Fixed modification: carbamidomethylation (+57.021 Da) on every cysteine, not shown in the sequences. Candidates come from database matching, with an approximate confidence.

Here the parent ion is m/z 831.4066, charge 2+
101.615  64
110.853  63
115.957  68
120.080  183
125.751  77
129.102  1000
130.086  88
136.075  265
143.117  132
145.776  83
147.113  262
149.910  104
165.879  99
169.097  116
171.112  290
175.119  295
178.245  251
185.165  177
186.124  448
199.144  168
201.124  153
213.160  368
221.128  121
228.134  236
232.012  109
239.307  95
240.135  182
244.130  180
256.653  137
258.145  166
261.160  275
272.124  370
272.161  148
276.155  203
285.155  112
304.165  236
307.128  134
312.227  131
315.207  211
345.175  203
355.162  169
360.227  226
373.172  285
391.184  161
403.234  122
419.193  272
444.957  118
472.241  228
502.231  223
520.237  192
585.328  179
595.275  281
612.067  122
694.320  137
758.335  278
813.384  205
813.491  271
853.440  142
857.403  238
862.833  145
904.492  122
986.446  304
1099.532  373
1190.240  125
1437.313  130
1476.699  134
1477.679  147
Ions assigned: [(147.113, "y1"), (276.155, "y2"), (391.184, "y3"), (595.275, "y5"), (758.335, "y6"), (857.403, "y7"), (986.446, "y8"), (1099.532, "y9"), (1476.699, "y12"), (186.124, "b2"), (129.102, "y1-H2O"), (130.086, "y1-NH3"), (258.145, "y2-H2O"), (373.172, "y3-H2O"), (520.237, "y4-H2O"), (169.097, "b2-NH3"), (120.080, "imm(F)"), (136.075, "imm(Y)")]
First choice: GKYDVIEVYGFDEK (secure, 99%)
Mods: none | Formula: C77H112N16O25 | Calculated mass: 1660.7985 Da | Cleavages seen: 9 of 13 | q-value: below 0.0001 | Neutral mass: 1660.799 Da | Stretches of unproven order: G1-K2, Y3-V5, G10-F11

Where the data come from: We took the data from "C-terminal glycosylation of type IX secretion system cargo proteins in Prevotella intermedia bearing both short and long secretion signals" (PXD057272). Sample organism: Prevotella intermedia ATCC 25611 = DSM 20706. Recorded for this sample: strain: ATCC 25611; medium: brain-heart infusion and tryptic soy broth with hemin, vitamin K and cysteine; time: 24 h growth. Digestion enzyme: trypsin. The spectra were recorded on Orbitrap Fusion Lumos.